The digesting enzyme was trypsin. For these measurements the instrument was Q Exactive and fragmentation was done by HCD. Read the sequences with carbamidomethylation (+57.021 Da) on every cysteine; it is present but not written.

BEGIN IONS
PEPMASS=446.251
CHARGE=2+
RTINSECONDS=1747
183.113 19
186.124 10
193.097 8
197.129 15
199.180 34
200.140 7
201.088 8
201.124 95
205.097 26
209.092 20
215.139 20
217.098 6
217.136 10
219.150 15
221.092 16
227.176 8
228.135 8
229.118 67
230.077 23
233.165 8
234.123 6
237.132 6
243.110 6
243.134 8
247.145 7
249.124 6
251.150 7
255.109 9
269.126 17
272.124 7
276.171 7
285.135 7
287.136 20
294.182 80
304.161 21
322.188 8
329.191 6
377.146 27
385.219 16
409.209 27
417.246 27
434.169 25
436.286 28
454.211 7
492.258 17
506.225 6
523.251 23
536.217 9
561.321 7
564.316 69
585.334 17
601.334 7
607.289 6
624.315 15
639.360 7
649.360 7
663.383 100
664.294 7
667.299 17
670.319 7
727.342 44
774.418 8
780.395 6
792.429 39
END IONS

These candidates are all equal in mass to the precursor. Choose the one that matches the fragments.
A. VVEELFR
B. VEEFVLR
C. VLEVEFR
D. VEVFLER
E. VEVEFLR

D

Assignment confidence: 99%
Assigned peaks:
- 201.12: a2
- 229.12: b2
- 287.14: y2-NH3
- 304.16: y2
- 417.25: y3
- 564.32: y4
- 663.38: y5
- 774.42: y6-H2O
- 792.43: y6